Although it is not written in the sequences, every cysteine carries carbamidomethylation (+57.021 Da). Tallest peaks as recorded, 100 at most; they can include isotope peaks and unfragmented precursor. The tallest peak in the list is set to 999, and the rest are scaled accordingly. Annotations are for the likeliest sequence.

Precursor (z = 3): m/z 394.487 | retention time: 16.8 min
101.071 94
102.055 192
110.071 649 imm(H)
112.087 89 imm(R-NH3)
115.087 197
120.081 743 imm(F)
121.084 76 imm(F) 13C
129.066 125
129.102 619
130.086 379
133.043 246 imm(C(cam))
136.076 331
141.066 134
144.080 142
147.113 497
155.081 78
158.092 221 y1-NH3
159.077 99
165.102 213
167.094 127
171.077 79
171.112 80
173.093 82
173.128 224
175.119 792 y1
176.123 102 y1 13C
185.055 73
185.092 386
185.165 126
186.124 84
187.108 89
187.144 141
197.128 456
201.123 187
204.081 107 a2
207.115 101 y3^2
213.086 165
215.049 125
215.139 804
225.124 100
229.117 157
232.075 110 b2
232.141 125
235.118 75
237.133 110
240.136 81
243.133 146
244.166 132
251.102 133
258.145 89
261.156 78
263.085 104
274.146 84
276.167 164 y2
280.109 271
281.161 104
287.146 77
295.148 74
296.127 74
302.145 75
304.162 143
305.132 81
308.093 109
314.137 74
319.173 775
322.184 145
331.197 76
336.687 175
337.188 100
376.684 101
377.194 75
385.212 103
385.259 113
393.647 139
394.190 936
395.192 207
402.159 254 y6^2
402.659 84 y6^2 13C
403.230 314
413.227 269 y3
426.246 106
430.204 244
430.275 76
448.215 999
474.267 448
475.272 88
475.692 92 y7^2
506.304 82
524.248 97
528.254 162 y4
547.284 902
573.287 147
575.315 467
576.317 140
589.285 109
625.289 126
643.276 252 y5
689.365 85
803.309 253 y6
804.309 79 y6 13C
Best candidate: ACFCDDHTR
Conf.: confident, 99%
Not ruled out: none
PTMs: only the fixed ones | Theoretical neutral mass: 1180.4390 Da | Intensity explained: 23% | Backbone bonds with an ion: 7 of 8 | Stretches of unproven order: A1-C2

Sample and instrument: The study's record names Homo sapiens and Mus musculus. Recorded for this sample: material: pancreatic islets. The digestion used trypsin. Mass spectrometer: Q Exactive. Fragmentation method: HCD.